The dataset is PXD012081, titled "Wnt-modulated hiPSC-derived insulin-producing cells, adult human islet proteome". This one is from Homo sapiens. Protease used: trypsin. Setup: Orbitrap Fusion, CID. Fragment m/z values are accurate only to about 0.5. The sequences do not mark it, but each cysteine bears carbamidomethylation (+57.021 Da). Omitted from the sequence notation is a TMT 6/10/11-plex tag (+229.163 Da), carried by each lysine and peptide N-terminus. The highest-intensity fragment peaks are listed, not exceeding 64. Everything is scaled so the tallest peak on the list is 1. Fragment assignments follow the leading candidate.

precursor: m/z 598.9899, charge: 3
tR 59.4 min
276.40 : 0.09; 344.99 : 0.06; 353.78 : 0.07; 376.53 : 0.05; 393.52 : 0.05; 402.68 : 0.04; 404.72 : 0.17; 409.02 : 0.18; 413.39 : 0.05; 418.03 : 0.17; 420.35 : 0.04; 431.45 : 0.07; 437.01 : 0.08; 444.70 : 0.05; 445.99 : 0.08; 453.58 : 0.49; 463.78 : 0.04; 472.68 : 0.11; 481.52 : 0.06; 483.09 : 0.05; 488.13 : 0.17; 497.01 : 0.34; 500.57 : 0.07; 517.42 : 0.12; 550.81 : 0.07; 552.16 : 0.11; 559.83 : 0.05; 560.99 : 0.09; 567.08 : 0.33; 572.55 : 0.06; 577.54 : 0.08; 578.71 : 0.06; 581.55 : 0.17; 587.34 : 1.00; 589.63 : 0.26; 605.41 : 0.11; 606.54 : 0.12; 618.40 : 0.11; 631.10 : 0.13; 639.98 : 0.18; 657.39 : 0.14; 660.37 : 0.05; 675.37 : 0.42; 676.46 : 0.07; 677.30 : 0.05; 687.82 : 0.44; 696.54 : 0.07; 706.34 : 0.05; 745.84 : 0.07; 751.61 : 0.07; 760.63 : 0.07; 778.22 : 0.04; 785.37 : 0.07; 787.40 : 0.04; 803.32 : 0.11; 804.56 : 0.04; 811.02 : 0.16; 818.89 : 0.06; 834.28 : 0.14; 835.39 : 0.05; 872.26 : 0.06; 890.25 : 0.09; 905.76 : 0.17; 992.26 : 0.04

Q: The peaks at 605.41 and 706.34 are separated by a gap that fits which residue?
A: For a gap of 100.93, the match is threonine (T), with residue mass 101.05.

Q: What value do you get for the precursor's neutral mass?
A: Subtract 1.00728 from the m/z and multiply the result by 3: 1793.948 Da.

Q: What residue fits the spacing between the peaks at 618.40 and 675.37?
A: The gap amounts to 56.97; the matching residue is glycine (G) at residue mass 57.02.

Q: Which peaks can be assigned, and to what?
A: b6++ = 453.58; y6+ = 675.37; b7++ = 497.01; b9++ = 589.63; b10++ = 639.98; b5++ = 418.03; b6+ = 905.76; b13++ = 811.02; y6-H2O+ = 657.39; b10-H2O++ = 631.10; y4+ = 517.42; y5+ = 618.40; y7+ = 803.32; b3+ = 605.41; b8++ = 560.99; y2+ = 276.40; y8++ = 445.99; b11++ = 696.54; b12++ = 760.63; y6+ 13C = 676.46; y9++ = 481.52; y12++ = 660.37; b4+ = 706.34

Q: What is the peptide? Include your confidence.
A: FVETQASQGTLQTR (prob. 99%)

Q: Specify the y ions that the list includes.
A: y2, y4, y5, y6, y7, y8, y9 and y12.

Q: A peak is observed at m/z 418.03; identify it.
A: m/z 418.03 is due to b5++, that is, the first 5 residues (FVETQ), charge 2+.

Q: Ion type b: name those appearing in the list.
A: b3, b4, b5, b6, b7, b8, b9, b10, b11, b12 and b13.